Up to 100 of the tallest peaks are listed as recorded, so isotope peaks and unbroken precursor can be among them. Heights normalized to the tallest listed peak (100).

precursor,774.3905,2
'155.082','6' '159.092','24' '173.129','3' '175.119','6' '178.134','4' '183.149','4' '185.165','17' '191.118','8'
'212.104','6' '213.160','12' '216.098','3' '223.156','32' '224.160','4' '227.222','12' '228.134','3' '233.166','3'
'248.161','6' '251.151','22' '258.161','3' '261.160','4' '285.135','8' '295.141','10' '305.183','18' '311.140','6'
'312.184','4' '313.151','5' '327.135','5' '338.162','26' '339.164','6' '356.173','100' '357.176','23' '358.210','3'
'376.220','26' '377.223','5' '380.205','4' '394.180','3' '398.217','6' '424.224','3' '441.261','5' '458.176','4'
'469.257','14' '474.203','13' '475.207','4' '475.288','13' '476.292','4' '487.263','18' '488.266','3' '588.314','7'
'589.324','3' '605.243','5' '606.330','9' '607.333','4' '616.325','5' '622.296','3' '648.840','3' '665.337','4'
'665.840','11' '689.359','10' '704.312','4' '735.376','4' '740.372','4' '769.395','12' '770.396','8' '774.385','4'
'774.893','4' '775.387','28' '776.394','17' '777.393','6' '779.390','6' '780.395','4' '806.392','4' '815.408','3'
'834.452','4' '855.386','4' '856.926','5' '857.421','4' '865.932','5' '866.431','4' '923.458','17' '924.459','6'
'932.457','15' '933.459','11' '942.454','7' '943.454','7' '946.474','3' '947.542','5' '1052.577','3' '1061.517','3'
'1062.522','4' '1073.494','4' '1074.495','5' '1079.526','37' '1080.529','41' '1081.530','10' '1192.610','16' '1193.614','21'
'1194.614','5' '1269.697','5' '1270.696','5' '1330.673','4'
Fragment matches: 248.161 (y2) | 305.183 (y3) | 376.220 (y4) | 475.288 (y5) | 606.330 (y6) | 769.395 (y7) | 932.457 (y8) | 1079.526 (y9) | 1192.610 (y10) | 665.337 (y11++) | 356.173 (b3) | 469.257 (b4) | 616.325 (b5) | 779.390 (b6) | 942.454 (b7) | 1073.494 (b8) | 358.210 (y4-H2O) | 588.314 (y6-H2O) | 1061.517 (y9-H2O) | 338.162 (b3-H2O) | 191.118 (a2) | 441.261 (a4) | 223.156 (internal HI-CO) | 228.134 (internal VAG) | 233.166 (internal IF-CO) | 251.151 (internal HI) | 261.160 (internal IF) | 285.135 (internal FH) | 311.140 (internal FY) | 327.135 (internal YY) | 394.180 (internal YMV) | 398.217 (internal FHI) | 424.224 (internal IFY) | 458.176 (internal YYM) | 474.203 (internal FYY) | 605.243 (internal FYYM) | 224.160 (internal HI-CO M+1) | 339.164 (b3-H2O M+1) | 357.176 (b3 M+1) | 377.223 (y4 M+1) | 475.207 (internal FYY M+1) | 476.292 (y5 M+1) | 607.333 (y6 M+1) | 770.396 (y7 M+1) | 780.395 (b6 M+1) | 933.459 (y8 M+1) | 943.454 (b7 M+1) | 1062.522 (y9-H2O M+1) | 1080.529 (y9 M+1) | 1081.530 (y9 M+2) | 1193.614 (y10 M+1) | 1194.614 (y10 M+2)
Peptide: AFHIFYYMVAGTK
Assignment confidence: confident
Modifications: none; Error: +1.4 ppm; Explained intensity: 65%; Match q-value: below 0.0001; Protein: Myosin-11a isoform X1 (myh11a, A0A8M9QFE6); Residues: 287-299; Neutral mass: 1546.766 Da; Order taken from the database: A1-F2, T12-K13

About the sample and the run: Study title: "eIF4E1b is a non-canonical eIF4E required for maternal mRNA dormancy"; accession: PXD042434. The biological material was derived from Danio rerio. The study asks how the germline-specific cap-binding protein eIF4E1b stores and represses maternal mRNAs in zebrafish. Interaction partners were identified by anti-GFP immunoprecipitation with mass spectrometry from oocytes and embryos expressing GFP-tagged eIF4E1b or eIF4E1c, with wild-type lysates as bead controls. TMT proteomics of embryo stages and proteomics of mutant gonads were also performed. enzyme=trypsin. The peptide ions were fragmented by HCD.